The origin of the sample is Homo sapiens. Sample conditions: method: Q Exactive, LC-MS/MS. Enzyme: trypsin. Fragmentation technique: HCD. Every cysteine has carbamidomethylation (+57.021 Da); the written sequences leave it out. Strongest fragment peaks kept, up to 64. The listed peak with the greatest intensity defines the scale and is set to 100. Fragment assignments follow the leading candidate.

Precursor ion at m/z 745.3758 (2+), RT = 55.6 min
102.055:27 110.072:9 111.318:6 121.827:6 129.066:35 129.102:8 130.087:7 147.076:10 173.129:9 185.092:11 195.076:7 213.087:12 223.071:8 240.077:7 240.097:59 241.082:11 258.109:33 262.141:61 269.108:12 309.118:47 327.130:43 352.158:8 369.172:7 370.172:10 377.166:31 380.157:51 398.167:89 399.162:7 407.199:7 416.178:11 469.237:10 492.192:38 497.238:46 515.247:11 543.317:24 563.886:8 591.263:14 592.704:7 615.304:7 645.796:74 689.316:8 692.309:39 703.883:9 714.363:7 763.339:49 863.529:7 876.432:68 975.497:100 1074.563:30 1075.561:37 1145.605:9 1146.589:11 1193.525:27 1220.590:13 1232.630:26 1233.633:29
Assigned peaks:
262.141 y2+
377.166 y3+
492.192 y4+
591.263 y5+
692.309 y6+
763.339 y7+
876.432 y8+
975.497 y9+
1074.563 y10+
1145.605 y11+
1232.630 y12+
258.109 b2+
416.178 b4+
515.247 b5+
129.102 y1-H2O+
130.087 y1-NH3+
240.097 b2-H2O+
241.082 b2-NH3+
327.130 b3-H2O+
398.167 b4-H2O+
497.238 b5-H2O+
102.055 a1+
1075.561 y10+ isotope
1233.633 y12+ isotope
Leading candidate: EQSAVVLATVDN[+0.9840]DK, 99%
Modified residues: deamidation on N12; Monoisotopic mass: 1488.7308 Da; Matched intensity: 65%; Precursor neutral mass: 1488.737 Da